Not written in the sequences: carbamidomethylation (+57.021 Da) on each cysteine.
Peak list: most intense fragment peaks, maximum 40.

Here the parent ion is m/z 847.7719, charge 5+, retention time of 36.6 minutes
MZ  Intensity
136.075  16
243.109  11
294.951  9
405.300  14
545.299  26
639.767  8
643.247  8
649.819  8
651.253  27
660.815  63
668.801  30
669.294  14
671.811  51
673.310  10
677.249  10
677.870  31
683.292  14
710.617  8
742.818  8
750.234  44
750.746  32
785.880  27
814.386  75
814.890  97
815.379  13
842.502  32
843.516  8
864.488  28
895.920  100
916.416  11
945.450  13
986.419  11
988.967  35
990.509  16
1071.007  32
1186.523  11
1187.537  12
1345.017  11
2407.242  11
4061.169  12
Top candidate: NQSDHTSTNNSDVSSFNMQYSVYGGGGGTGGHPHAHVHHR at M+1 0.60; alternatively something unlisted 0.40
Measured neutral mass: 4233.823 Da (M+1 peak)
Fragment matches: imm Y (136.075), b2 (243.109), b12++ (651.253), y16++ (785.880), y17++ (814.386), y17++ iso1 (814.890), y18++ (895.920), y26+++ (916.416), y19++ (945.450), y20++ (988.967), y8 (990.509)

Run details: The sample under study is from Homo sapiens. Enzyme used for proteolysis: trypsin. MS2 fragmentation method: HCD.